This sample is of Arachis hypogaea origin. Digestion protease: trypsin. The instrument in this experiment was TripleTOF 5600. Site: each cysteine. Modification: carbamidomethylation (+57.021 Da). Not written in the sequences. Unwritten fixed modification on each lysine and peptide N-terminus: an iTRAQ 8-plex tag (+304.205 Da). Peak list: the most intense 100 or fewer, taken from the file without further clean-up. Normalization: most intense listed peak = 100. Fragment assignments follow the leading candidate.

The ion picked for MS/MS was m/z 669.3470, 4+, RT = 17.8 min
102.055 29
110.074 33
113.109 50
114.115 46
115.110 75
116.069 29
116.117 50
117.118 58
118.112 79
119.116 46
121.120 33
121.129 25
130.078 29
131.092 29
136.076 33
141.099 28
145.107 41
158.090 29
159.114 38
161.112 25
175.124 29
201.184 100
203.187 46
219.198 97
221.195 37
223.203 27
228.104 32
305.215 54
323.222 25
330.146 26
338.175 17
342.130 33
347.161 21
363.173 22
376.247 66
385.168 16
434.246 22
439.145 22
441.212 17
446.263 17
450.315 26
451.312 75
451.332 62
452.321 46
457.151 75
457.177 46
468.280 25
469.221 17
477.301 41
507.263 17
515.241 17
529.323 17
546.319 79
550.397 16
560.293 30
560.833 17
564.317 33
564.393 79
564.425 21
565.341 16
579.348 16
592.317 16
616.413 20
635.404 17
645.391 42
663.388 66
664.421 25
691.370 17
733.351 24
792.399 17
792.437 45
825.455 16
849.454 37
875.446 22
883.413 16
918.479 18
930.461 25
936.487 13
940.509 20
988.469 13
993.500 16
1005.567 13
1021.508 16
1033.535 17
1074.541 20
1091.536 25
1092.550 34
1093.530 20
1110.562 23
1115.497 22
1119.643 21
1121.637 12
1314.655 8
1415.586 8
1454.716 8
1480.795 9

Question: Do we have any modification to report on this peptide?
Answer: The answer is no.

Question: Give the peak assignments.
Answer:
* 102.055 = imm. E
* 113.109 = reporter ion
* 114.115 = reporter ion
* 115.110 = reporter ion
* 116.117 = reporter ion
* 117.118 = reporter ion
* 118.112 = reporter ion
* 119.116 = reporter ion
* 121.120 = reporter ion
* 376.247 = b1
* 385.168 = int GTPE
* 451.312 = y1
* 457.151 = int PEDD
* 477.301 = b2
* 546.319 = b3-18
* 564.317 = b3
* 564.393 = y2
* 645.391 = b4-18
* 663.388 = b4
* 792.437 = b5
* 849.454 = b6
* 918.479 = b7-18
* 936.487 = b7
* 1092.550 = b9-18
* 1110.562 = b9
* 1454.716 = b13

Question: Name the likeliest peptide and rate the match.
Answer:
#1 ATSVEGSSSVSTGTPEDDVLK	0.99

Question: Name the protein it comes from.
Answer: Fe-S cluster assembly factor HCF101, chloroplastic (Ahy_A05g023096, A0A445D2D1), residues 71 to 91.

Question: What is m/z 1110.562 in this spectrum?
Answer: Identity of m/z 1110.562: b9 - the first 9 residues (ATSVEGSSS), charge 1+.

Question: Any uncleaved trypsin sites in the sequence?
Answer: None were missed.